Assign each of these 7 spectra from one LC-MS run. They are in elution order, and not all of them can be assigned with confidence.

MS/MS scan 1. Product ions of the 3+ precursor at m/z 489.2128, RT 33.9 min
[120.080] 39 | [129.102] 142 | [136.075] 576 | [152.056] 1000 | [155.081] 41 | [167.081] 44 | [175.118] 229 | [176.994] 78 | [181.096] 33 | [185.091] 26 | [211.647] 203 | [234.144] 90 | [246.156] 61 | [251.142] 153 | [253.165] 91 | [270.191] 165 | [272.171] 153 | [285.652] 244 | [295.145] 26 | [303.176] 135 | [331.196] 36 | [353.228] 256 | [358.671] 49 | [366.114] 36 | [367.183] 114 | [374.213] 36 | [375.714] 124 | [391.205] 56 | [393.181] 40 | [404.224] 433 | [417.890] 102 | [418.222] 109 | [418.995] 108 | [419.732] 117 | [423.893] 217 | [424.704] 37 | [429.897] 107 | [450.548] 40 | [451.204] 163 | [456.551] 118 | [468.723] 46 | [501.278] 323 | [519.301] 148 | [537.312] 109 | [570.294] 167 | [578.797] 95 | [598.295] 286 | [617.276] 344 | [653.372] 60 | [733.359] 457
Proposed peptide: IRT[+79.9663]PSYS[+79.9663]PTQR (confidence 0.98)
Interpreted peaks:
136.075,Imm-Y
167.081,PS-18 internal
175.118,y1
185.091,PS internal
251.142,y4^2
253.165,b2-17
270.191,b2
285.652,y5-98^2
303.176,y2
353.228,b3-98
367.183,y6-98^2
404.224,y3
451.204,b3
456.551,precursor-98^3
501.278,y4
537.312,b5-98
570.294,y5-98
617.276,b5-18
733.359,y6-98

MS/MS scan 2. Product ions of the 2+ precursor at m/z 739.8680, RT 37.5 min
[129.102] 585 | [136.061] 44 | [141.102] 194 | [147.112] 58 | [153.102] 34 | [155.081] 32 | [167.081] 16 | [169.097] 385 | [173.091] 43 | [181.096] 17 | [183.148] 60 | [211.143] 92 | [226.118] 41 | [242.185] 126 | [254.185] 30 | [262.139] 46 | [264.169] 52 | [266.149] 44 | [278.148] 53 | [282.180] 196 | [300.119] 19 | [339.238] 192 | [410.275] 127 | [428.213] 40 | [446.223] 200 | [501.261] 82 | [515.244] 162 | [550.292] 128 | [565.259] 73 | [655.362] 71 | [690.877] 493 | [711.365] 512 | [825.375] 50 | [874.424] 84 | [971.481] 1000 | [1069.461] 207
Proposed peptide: APLKPYPVS[+79.9663]PSDK (confidence 0.98)
Interpreted peaks:
129.102,y1-18
141.102,a2
147.112,y1
169.097,b2
183.148,PL-28 internal
211.143,PL internal
242.185,LK internal
254.185,a3
262.139,y2
264.169,b3-18
282.180,b3
300.119,PSD internal
339.238,PLK internal
410.275,b4
428.213,y4-18
446.223,y4
515.244,y5-98
550.292,y10-98^2
655.362,y12-98^2
690.877,precursor-98^2
711.365,y7-98
874.424,y8-98
971.481,y9-98
1069.461,y9

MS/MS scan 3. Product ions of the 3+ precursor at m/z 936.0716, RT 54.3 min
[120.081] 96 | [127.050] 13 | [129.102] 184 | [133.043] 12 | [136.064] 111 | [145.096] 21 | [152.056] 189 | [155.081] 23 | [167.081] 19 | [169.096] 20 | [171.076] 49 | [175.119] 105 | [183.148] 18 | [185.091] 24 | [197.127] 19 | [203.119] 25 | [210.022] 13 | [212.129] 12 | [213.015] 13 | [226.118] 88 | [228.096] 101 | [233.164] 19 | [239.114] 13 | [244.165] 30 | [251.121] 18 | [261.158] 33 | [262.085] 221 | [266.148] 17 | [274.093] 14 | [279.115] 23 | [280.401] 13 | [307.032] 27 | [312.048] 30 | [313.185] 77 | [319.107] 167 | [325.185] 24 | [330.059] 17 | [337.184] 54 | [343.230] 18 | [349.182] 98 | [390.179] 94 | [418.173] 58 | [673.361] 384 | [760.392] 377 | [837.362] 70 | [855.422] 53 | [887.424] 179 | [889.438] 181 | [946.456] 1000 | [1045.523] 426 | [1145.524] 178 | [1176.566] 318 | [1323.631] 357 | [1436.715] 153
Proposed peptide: TC[+57.0215]GVNDDES[+79.9663]PSKIFMVGESPQVSSR (confidence 0.85); else TC[+57.0215]GVNDDESPS[+79.9663]KIFMVGESPQVSSR (confidence 0.15)
Interpreted peaks, assuming the first:
120.081,Imm-F
133.043,Imm-C(cam)
167.081,PS-18 internal
175.119,y1
185.091,PS internal
226.118,PQ internal
233.164,IF-28 internal
251.121,FM-28 internal
261.158,IF internal
262.085,b2
279.115,FM internal
313.185,PSK internal
319.107,b3
325.185,PQV internal
337.184,y6^2
349.182,y3
390.179,a4
418.173,b4
673.361,y6
760.392,y7
889.438,y8
946.456,y9
1045.523,y10
1176.566,y11
1323.631,y12
1436.715,y13

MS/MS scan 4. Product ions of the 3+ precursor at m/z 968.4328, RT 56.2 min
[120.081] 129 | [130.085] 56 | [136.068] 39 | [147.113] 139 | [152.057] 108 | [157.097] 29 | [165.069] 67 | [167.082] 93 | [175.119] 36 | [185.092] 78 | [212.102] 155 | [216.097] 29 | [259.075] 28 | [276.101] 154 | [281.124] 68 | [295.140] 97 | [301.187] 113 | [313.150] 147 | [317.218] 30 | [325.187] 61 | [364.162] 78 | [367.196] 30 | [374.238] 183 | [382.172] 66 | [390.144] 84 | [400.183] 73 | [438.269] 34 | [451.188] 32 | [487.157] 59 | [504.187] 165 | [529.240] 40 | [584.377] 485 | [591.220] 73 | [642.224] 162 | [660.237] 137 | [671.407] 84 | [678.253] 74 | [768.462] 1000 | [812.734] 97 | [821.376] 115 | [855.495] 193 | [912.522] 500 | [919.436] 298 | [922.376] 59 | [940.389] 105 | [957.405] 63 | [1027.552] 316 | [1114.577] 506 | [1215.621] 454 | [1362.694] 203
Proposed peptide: M[+15.9949]QNNSSPSIS[+79.9663]PNTSFTSDGSPSPLGGIK (confidence 0.75); else M[+15.9949]QNNSSPS[+79.9663]ISPNTSFTSDGSPSPLGGIK (confidence 0.15)
Interpreted peaks, assuming the first:
120.081,Imm-F
130.085,y1-17
147.113,y1
157.097,SP-28 internal
167.082,SP-18 internal
185.092,SP internal
212.102,b2-64
216.097,NT internal
259.075,b2-17
276.101,b2
295.140,PNT-18 internal
313.150,PNT internal
317.218,y3
325.187,PLGG internal
374.238,y4
390.144,b3
400.183,PNTS internal
438.269,PLGGI internal
487.157,b4-17
504.187,b4
584.377,y6
591.220,b5
660.237,b6-18
671.407,y7
678.253,b6
768.462,y8
855.495,y9
912.522,y10
957.405,b9-18
1027.552,y11
1114.577,y12
1215.621,y13
1362.694,y14

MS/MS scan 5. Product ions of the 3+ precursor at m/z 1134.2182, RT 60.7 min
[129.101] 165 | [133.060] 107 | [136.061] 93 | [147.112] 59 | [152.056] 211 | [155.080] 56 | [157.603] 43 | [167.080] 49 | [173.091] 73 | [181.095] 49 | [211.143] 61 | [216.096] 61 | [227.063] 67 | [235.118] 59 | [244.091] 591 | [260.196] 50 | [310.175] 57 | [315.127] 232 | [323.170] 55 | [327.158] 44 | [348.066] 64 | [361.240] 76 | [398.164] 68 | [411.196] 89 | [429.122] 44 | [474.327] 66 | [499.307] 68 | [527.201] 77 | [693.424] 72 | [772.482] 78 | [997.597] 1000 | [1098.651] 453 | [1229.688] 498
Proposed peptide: DQATENTS[+79.9663]PLNTPHTSANLVMTPQGQLLTLK (confidence 0.40); else DQATENTSPLNT[+79.9663]PHTSANLVMTPQGQLLTLK (confidence 0.25); else DQATENTSPLNTPHTS[+79.9663]ANLVMTPQGQLLTLK (confidence 0.10); else DQATENTSPLNTPHT[+79.9663]SANLVMTPQGQLLTLK (confidence 0.05)
Interpreted peaks, assuming the first:
129.101,y1-18
147.112,y1
155.080,AT-18 internal
173.091,AT internal
211.143,PL internal
216.096,a2
227.063,b2-17
235.118,PH internal
244.091,b2
260.196,y2
315.127,b3
361.240,y3
398.164,b4-18
411.196,PQGQ internal
474.327,y4
499.307,y9^2
527.201,b5-18
772.482,y7
997.597,y9
1098.651,y10
1229.688,y11

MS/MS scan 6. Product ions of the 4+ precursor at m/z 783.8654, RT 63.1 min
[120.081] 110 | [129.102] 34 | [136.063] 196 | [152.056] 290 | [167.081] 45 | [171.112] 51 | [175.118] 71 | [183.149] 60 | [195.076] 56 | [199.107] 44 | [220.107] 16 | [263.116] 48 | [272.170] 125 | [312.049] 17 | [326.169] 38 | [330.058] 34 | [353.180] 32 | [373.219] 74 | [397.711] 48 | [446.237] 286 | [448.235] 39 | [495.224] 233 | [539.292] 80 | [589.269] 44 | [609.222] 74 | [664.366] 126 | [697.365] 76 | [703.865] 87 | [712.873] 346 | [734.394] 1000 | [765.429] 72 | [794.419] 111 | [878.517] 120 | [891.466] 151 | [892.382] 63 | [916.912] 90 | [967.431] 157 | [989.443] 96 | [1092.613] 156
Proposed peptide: TPLDLFAHFGPEPGDHSDPLPPSAPS[+79.9663]PTR (confidence 0.80); else TPLDLFAHFGPEPGDHSDPLPPS[+79.9663]APSPTR (confidence 0.05)
Interpreted peaks, assuming the first:
120.081,Imm-F
171.112,a2
175.118,y1
199.107,b2
326.169,PLD internal
353.180,PPSA internal
373.219,y3
397.711,y8-98^2
446.237,y9-98^2
448.235,b8^2
495.224,y9^2
539.292,y5-98
609.222,PGDHSD internal
697.365,y7-98
794.419,y8-98
891.466,y9-98
892.382,y8
967.431,b18^2
989.443,y9

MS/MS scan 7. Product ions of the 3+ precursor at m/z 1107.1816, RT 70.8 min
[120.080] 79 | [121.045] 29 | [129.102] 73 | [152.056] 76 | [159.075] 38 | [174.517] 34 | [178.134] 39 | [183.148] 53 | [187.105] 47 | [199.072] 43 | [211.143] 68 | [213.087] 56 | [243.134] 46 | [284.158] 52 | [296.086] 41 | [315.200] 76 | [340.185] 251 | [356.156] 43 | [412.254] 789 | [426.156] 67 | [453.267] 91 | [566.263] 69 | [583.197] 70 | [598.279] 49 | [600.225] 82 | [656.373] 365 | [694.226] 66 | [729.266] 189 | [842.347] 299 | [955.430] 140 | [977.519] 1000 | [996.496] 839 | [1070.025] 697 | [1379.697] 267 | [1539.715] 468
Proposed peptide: AS[+79.9663]TDNEELLQFPLELC[+57.0215]SDSLPSHPFPPAK (confidence 0.50); else AST[+79.9663]DNEELLQFPLELC[+57.0215]SDSLPSHPFPPAK (confidence 0.40)
Interpreted peaks, assuming the first:
120.080,Imm-F
129.102,y1-18
183.148,PL-28 internal
211.143,PL internal
243.134,EL internal
315.200,y3
340.185,PLE internal
412.254,y4
453.267,PLEL internal
600.225,b6-98
656.373,y6
729.266,b7-98
842.347,b8-98
955.430,b9-98
977.519,y9
996.496,y18^2
1070.025,y19^2
1379.697,y13
1539.715,y14

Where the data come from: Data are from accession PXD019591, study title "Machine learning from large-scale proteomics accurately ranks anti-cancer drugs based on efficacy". The sample analysed here came from Homo sapiens. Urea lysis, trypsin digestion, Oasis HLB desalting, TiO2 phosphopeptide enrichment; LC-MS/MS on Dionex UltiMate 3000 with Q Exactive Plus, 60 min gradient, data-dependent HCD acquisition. Experimental condition: material: cancer cell line. Proteolysis was carried out with trypsin. The peptides were measured on Q Exactive Plus.